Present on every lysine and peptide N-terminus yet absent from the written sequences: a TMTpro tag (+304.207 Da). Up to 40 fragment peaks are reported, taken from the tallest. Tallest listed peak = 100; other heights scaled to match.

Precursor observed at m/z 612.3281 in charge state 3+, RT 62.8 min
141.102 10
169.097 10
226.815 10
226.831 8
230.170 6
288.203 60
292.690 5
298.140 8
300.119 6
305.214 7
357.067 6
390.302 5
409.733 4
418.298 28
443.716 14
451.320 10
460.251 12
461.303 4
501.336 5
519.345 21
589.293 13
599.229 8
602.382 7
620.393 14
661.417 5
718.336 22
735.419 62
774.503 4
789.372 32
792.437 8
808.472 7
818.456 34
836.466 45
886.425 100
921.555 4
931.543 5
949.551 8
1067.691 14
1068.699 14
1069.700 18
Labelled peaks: 288.203 (y2 +LR), 460.251 (y4 +GD), 589.293 (y5 +E), 718.336 (y6 +E), 789.372 (y7 +A), 886.425 (y8 +P), 443.716 (y8(2+)), 418.298 (b1 +L), 519.345 (b2 +T), 620.393 (b3 +T), 735.419 (b4 +D), 836.466 (b5 +T), 949.551 (b6 +L), 501.336 (b2-H2O), 602.382 (b3-H2O), 818.456 (b5-H2O), 931.543 (b6-H2O), 390.302 (a1), 808.472 (a5), 921.555 (a6), 141.102 (internal-PA-CO), 169.097 (internal-PA), 298.140 (internal-PAE), 599.229 (internal-PAEEGD), 305.214 (intact tag)
First choice: LTTDTLPAEEGDLR
How sure: 99%
Modifications: only the fixed ones
Chemical formula: C72[13C]7H132N18[15N]2O29
Theoretical neutral mass: 1833.9645 Da
Explained intensity: 82%
Protein's organism: Bdellovibrio bacteriovorus

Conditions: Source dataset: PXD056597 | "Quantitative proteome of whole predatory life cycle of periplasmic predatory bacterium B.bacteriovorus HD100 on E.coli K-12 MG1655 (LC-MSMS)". The sample originates from Bdellovibrio bacteriovorus HD100. Experimental condition: strain: HD100 and K-12 MG1655; material: cell pellet; genotype: wild type; medium: Ca/HEPES buffer. For digestion, trypsin was used. These spectra were measured on Orbitrap Fusion Lumos.